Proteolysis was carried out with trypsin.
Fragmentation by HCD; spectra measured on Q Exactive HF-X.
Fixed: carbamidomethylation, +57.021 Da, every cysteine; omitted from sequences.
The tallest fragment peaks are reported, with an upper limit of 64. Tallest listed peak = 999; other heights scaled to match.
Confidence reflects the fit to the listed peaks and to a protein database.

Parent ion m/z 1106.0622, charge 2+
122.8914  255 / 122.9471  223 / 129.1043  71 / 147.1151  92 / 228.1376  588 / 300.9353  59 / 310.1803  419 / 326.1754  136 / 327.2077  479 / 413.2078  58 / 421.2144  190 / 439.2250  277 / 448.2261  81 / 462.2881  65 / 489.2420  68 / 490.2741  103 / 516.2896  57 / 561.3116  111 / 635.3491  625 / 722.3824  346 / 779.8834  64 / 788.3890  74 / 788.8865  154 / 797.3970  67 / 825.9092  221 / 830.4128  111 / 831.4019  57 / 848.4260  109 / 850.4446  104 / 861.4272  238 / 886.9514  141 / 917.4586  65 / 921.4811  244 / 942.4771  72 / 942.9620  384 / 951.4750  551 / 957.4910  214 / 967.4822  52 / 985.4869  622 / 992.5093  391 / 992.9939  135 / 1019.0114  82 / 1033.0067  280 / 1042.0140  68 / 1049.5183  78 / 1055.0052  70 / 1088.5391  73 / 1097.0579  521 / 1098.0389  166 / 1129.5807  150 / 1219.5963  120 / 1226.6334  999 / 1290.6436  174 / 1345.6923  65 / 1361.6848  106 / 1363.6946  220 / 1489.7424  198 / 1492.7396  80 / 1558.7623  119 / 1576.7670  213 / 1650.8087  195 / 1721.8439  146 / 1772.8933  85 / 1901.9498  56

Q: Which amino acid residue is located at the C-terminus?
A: Lysine [K].

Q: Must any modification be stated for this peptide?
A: None.

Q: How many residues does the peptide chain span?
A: 20 amino acid residues.

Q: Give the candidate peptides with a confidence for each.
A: LNVYAGTEHPHAAQSPVEYK 0.99

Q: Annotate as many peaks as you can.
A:
y1-H2O+: 129.1043
y1+: 147.1151
b2+: 228.1376
y2+: 310.1803
internal-PVE: 326.1754
b3+: 327.2077
internal-SPVE: 413.2078
y3-H2O+: 421.2144
y3+: 439.2250
internal-NVYA: 448.2261
internal-PVEY: 489.2420
b4+: 490.2741
b5+: 561.3116
y5+: 635.3491
y6+: 722.3824
b15-H2O++: 779.8834
y14-H2O++: 788.3890
b15++: 788.8865
y14++: 797.3970
y15++: 825.9092
b8-H2O+: 830.4128
b8-NH3+: 831.4019
b8+: 848.4260
y7+: 850.4446
y16++: 861.4272
b17++: 886.9514
y8+: 921.4811
b18-H2O++: 942.4771
y17++: 942.9620
b18++: 951.4750
a9+: 957.4910
b9-H2O+: 967.4822
b9+: 985.4869
b19++: 1033.0067
y19++: 1049.5183
prec-H2O++: 1097.0579
y10+: 1129.5807
b11+: 1219.5963
y11+: 1226.6334
b12+: 1290.6436
y12-H2O+: 1345.6923
b13+: 1361.6848
y12+: 1363.6946
b14+: 1489.7424
y13+: 1492.7396
b15-H2O+: 1558.7623
b15+: 1576.7670
y15+: 1650.8087
y16+: 1721.8439
b17+: 1772.8933
b18+: 1901.9498

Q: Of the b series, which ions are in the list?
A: b2, b3, b4, b5, b8, b9, b11, b12, b13, b14, b15, b17, b18 and b19.

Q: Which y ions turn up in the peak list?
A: y1, y2, y3, y5, y6, y7, y8, y10, y11, y12, y13, y14, y15, y16, y17 and y19.

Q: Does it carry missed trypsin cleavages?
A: None were missed.